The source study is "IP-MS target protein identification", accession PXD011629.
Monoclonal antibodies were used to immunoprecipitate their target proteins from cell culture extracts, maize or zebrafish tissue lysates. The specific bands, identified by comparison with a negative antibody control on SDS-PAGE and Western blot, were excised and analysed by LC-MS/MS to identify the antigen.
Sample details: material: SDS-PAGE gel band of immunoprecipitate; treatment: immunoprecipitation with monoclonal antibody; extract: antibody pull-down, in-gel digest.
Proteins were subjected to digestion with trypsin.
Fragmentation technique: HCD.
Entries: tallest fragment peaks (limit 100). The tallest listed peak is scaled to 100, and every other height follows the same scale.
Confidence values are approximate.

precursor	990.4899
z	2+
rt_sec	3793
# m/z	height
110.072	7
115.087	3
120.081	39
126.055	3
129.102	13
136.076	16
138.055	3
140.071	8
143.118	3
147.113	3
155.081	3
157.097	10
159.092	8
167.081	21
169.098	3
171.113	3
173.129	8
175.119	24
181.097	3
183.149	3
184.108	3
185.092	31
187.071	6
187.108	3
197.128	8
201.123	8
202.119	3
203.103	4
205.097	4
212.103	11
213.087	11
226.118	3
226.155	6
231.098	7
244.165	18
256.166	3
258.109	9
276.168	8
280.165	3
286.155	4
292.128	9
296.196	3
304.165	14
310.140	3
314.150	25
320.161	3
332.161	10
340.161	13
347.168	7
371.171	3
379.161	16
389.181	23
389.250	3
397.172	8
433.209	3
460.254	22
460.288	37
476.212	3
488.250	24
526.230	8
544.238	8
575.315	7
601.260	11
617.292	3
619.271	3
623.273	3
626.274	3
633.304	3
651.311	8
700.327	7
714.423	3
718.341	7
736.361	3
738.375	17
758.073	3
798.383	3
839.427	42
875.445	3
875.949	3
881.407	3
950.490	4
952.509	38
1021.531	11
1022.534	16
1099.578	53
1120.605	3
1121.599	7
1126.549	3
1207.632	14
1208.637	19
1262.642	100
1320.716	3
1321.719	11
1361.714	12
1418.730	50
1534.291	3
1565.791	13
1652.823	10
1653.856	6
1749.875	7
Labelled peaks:
120.081	imm. F
129.102	int GV-28
136.076	imm. Y
157.097	int GV
167.081	int PS-18
175.119	y1
185.092	int PS
187.071	int DA
203.103	a2
205.097	int FG
213.087	b2-18
231.098	b2
276.168	y2
292.128	int SFG
304.165	int FGV
310.140	b3-18
314.150	int PSF-18
320.161	int GVY
332.161	int PSF
389.181	int PSFG
389.250	y3
397.172	b4-18
433.209	int TPSF
460.288	y4
488.250	int PSFGV
544.238	b5-18
575.315	y5
601.260	b6-18
619.271	b6
651.311	int PSFGVY
700.327	b7-18
718.341	b7
738.375	y6
839.427	y7
875.445	y15^2
875.949	y15^2 isotope
881.407	b8
952.509	y8
1099.578	y9
1262.642	y10
1361.714	y11
1418.730	y12
1565.791	y13
1652.823	y14
1749.875	y15
Candidates, best first:
#1 ETPSFGVYFLTYDALTR - confident
Modifications: none
Intensity explained: 69%
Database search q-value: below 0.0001
Taxon: Homo sapiens
Stretches of unproven order: E1-T2